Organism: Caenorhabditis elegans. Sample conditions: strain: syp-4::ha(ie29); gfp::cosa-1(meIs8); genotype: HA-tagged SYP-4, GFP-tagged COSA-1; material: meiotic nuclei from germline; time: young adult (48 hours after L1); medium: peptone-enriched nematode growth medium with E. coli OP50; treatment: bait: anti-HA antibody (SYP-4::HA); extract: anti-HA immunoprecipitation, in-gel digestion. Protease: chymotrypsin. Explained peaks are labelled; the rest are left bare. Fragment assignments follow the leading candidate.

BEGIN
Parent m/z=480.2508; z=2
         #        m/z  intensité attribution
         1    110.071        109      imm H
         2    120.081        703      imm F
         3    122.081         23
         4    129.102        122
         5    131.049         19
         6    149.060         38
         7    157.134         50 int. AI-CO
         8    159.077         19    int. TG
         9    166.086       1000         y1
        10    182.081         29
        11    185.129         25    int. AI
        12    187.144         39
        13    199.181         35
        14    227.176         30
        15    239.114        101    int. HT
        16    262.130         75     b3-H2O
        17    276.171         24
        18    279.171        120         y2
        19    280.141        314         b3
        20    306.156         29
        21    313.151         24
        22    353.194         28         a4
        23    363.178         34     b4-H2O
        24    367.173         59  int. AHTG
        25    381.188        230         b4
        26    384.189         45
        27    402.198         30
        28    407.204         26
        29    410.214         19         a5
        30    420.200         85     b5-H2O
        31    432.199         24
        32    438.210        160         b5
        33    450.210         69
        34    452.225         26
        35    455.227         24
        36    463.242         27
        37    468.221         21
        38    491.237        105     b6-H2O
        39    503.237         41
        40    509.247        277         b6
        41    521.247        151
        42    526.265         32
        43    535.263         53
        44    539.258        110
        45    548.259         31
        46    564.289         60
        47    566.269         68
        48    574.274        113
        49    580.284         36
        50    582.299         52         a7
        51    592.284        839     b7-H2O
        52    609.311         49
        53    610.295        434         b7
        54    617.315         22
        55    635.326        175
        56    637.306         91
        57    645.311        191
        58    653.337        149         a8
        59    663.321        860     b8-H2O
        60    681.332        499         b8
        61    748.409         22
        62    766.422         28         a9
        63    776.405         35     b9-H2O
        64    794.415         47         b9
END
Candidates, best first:
  AAHTGATAIF 0.99
Mods: none
Molecular formula: C43H66N12O13
Monoisotopic mass: 958.4872 Da
Error: -0.2 ppm
Backbone bonds with an ion: 7 of 9
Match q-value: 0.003
Species: Caenorhabditis elegans
Neutral mass: 958.487 Da
Stretches of unproven order: A1-H3